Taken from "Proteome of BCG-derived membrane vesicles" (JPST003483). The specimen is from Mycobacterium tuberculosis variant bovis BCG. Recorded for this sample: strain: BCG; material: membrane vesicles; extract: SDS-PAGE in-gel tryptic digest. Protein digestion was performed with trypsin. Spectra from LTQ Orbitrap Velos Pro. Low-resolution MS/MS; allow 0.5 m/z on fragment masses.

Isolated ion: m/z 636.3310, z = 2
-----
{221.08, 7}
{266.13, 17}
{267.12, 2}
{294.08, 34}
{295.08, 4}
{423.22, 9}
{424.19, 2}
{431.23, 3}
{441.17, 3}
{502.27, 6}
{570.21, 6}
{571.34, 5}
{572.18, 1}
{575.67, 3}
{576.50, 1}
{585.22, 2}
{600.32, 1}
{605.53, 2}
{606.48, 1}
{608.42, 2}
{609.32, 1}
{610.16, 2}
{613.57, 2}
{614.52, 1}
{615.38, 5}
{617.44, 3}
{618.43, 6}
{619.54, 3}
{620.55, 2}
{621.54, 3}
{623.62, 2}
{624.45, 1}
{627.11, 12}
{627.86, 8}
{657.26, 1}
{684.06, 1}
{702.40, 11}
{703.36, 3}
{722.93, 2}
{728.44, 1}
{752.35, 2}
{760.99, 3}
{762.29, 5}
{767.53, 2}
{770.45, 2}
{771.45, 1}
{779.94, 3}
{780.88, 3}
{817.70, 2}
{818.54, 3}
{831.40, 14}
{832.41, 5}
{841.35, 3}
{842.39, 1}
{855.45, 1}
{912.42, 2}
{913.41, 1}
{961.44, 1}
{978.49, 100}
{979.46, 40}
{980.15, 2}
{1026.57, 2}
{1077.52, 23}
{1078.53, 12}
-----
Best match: H[Carbamidomethyl]VFESLAANAR (medium); alternatively [Carbamidomethyl]-HVFESLAANAR (very low)
Peak assignments (best match): a2 (266.13), b2 (294.08), b3-H2O (423.22), b3-H2O 13C (424.19), y4 (431.23), b3 (441.17), y5 (502.27), b4 (570.21), y6 (615.38), parent-H2O++ (627.11), y7 (702.40), y7 13C (703.36), b6 (770.45), b6 13C (771.45), y8 (831.40), y8 13C (832.41), b7 (841.35), b7 13C (842.39), b8 (912.42), b8 13C (913.41), y9 (978.49), y9 13C (979.46), y10 (1077.52), y10 13C (1078.53)